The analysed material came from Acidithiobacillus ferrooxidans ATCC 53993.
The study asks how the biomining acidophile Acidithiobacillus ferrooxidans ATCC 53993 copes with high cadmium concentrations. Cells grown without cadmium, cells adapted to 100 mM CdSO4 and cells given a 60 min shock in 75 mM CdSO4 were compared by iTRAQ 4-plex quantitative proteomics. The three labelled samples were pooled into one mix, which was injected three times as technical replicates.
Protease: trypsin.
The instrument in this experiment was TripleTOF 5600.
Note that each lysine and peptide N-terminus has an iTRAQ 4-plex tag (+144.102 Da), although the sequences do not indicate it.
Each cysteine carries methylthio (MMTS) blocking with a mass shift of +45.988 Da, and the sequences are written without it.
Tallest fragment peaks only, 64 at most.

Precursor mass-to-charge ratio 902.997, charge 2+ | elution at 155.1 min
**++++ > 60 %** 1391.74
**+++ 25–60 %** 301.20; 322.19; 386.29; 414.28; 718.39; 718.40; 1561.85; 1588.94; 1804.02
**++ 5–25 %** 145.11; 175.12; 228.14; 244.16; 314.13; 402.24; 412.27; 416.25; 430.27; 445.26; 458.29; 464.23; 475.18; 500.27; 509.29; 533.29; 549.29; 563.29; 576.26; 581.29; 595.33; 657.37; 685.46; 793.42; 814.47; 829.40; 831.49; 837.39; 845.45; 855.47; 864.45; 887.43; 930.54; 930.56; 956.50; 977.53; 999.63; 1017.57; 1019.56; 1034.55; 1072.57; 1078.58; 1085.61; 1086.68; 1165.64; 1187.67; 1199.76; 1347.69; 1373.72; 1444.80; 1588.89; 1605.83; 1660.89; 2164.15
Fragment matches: y1 +R 175.12, y2 +F 322.19, y7 793.42, y8 +A 864.45, y9 +I 977.53, y10 +T 1078.58, y11 +S 1165.64, y13 +PE 1391.74, y15 +GI 1561.85, b2 +VG 301.20, b3 +I 414.28, y13-H2O 1373.72, a3 386.29
Likeliest peptide: VGIPESTIATALADFR
Match probability: 0.99
Chemical formula: C78[13C]3H133N20[15N]O25 | Backbone bonds with an ion: 10 of 15 | Protein match: UDP-N-acetylmuramate--L-alanine ligase (murC, B5ELC2) | Taxon: Acidithiobacillus ferrooxidans | Measured neutral mass: 1803.979 Da | Order taken from the database: P4-E5, T10-D14